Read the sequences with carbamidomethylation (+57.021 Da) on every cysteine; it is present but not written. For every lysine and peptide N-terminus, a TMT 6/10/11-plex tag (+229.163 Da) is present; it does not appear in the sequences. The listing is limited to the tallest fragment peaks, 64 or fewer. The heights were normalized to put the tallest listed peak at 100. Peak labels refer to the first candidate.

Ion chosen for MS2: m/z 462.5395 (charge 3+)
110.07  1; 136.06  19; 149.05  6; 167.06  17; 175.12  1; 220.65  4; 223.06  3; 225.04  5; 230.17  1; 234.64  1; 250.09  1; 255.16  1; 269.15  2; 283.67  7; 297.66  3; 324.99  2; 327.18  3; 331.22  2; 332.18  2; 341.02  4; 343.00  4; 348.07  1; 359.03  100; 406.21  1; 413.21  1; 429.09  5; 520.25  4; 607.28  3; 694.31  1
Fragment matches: none made
Peptide candidates: not identified
Measured neutral mass: 1384.597 Da

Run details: Species of origin: Mus musculus. The sample: strain: C57BL/6J; material: pancreatic islets.